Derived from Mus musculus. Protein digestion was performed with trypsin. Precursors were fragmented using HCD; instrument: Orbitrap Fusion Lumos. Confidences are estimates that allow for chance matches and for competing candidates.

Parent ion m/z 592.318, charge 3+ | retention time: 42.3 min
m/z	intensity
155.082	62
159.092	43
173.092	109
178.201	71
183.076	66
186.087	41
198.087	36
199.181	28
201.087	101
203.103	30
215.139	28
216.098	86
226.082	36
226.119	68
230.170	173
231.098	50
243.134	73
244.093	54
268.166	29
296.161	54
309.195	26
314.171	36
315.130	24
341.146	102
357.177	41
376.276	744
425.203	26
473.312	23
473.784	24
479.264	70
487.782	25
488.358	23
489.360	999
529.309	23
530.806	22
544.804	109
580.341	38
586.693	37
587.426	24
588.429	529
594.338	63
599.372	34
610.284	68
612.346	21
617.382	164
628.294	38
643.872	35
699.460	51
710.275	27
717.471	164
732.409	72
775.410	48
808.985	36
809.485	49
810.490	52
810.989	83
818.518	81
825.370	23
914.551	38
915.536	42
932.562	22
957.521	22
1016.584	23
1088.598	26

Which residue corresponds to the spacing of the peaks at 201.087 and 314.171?
For a gap of 113.084, the match is leucine or isoleucine (L/I), with residue mass 113.084.

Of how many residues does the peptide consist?
Residues: 14.

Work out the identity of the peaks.
489.360: y(2) | 376.276: y(1) | 588.429: y(3) | 230.170: tag ion | 717.471: y(4) | 173.092: a(2) | 201.087: b(2) | 216.098: NT internal | 818.518: y(5) | 243.134: LE internal | 610.284: b(6)-H2O | 183.076: b(2)-H2O | 244.093: EN internal | 296.161: b(3)-H2O | 699.460: y(4)-H2O | 231.098: TE internal | 915.536: y(6)-NH3 | 357.177: LEN internal | 186.087: NA internal | 628.294: b(6) | 914.551: y(6)-H2O | 226.082: EN-H2O internal | 314.171: b(3) | 198.087: NT-H2O internal | 203.103: TE-CO internal | 215.139: LE-CO internal | 425.203: b(4)-H2O | 315.130: ENA internal | 825.370: b(8)-H2O | 1016.584: y(7)-NH3 | 932.562: y(6)

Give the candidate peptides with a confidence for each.
EALENANTNTEVLK[+229.1629] [0.99]

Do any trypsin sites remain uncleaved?
Missed sites: 0.

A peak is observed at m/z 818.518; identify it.
mz=818.518; ion=y(5); description=the last 5 residues (TEVLK), charge 1+

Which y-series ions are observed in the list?
y1, y2, y3, y4, y5 and y6.